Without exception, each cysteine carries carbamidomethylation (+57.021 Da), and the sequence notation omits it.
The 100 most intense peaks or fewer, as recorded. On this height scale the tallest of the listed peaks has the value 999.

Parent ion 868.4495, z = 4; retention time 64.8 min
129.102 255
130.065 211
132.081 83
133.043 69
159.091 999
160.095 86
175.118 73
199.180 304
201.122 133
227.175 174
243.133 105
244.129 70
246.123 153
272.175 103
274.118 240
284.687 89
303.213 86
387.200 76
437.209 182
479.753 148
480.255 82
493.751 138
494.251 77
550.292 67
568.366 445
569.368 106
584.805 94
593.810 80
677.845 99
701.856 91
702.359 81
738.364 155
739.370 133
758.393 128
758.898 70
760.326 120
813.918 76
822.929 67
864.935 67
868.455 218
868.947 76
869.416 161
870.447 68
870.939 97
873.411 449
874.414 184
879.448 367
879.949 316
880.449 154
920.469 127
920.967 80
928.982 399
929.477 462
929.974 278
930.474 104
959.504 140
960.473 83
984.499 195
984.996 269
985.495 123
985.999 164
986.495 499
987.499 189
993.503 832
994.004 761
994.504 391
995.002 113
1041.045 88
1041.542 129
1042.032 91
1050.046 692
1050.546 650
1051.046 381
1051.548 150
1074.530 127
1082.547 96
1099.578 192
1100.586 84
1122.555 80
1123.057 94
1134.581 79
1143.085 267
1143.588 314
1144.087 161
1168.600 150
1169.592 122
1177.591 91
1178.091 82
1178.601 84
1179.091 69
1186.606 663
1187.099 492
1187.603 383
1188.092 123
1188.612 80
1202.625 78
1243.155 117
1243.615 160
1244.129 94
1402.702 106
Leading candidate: ILDKCNELLSWLEVNQLAEKDEFDHKRK
Reliability: confident
Close rivals: none close
PTMs: only the fixed ones | Theoretical neutral mass: 3469.7664 Da | Share of listed intensity explained: 83% | Backbone bonds with an ion: 16 of 27 | Source protein: Heat shock 70 kDa protein 1-like (HSPA1L, P34931) | Residues: 572-599 | Organism: Homo sapiens | Precursor neutral mass: 3469.769 Da
Peak assignments: 129.102 is y1-H2O | 133.043 is imm. C(cam) | 159.091 is imm. W | 160.095 is imm. W M+1 | 199.180 is a2 | 201.122 is int(LS) | 227.175 is b2 | 243.133 is int(EL) | 244.129 is int(DK) | 246.123 is int(SW-CO) | 274.118 is int(SW) | 284.687 is y4^2 | 303.213 is y2 | 387.200 is int(LSW) | 437.209 is b7^2 | 493.751 is b8^2 | 494.251 is b8^2 M+1 | 550.292 is b9^2 | 568.366 is y4 | 569.368 is y4 M+1 | 584.805 is b10-H2O^2 | 593.810 is b10^2 | 677.845 is b11-H2O^2 | 701.856 is y11^2 | 702.359 is y11^2 M+1 | 758.393 is y12^2 | 758.898 is y12^2 M+1 | 813.918 is y13-NH3^2 | 870.447 is y14-H2O^2 | 870.939 is y14-NH3^2 | 873.411 is b7 | 874.414 is b7 M+1 | 879.448 is y14^2 | 879.949 is y14^2 M+1 | 880.449 is y14^2 M+2 | 920.469 is y15-NH3^2 | 920.967 is y15-NH3^2 M+1 | 928.982 is y15^2 | 929.477 is y15^2 M+1 | 929.974 is y15^2 M+2 | 930.474 is y15^2 M+3 | 959.504 is y7 | 984.499 is y16-H2O^2 | 984.996 is y16-NH3^2 | 985.495 is y16-NH3^2 M+1 | 985.999 is y16-NH3^2 M+2 | 986.495 is b8 | 987.499 is b8 M+1 | 993.503 is y16^2 | 994.004 is y16^2 M+1 | 994.504 is y16^2 M+2 | 995.002 is y16^2 M+3 | 1041.045 is y17-H2O^2 | 1041.542 is y17-H2O^2 M+1 | 1050.046 is y17^2 | 1050.546 is y17^2 M+1 | 1051.046 is y17^2 M+2 | 1051.548 is y17^2 M+3 | 1074.530 is y8 | 1099.578 is b9 | 1100.586 is b9 M+1 | 1134.581 is y18-NH3^2 | 1143.085 is y18^2 | 1143.588 is y18^2 M+1 | 1144.087 is y18^2 M+2 | 1168.600 is b10-H2O | 1177.591 is y19-H2O^2 | 1178.091 is y19-H2O^2 M+1 | 1178.601 is y19-H2O^2 M+2 | 1186.606 is b10 | 1187.603 is b10 M+1 | 1188.612 is b10 M+2 | 1202.625 is y9 | 1402.702 is y11

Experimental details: This sample is of Homo sapiens origin. Sample conditions: material: ejaculated spermatozoa. Digested with trypsin. Frag. method: HCD.